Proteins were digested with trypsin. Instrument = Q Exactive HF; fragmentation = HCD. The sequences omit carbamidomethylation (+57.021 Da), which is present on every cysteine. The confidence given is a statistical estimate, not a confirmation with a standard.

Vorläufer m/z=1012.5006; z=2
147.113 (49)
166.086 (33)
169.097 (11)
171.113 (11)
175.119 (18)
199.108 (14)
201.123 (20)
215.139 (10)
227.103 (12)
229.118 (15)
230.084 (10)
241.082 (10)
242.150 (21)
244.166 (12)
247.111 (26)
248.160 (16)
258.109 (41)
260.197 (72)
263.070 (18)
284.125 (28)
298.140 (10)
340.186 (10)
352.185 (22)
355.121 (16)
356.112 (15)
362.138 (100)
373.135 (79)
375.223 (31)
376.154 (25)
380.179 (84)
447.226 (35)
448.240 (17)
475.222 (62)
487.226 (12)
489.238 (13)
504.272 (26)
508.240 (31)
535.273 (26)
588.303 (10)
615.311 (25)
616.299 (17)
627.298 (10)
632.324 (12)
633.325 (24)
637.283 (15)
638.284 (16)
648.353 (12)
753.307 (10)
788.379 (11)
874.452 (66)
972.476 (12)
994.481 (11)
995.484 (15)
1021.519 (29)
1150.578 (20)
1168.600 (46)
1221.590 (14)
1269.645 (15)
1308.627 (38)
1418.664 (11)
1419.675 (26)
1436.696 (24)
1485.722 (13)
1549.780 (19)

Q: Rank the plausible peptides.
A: VM(ox)DLIQSAEFPELSAETK
Probability correct: 99%

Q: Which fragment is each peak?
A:
147.11,y1
248.16,y2
448.24,y4
535.27,y5
648.35,y6
874.45,y8
1021.52,y9
1221.59,y11
1308.63,y12
1436.70,y13
1549.78,y14
247.11,b2
362.14,b3
475.22,b4
588.30,b5
1418.66,y13-H2O
1419.68,y13-NH3
298.14,b3-CH4SO
447.23,a4
340.19,internal-PEL
376.15,internal-M(ox)DL
489.24,internal-M(ox)DLI
627.30,internal-PELSAE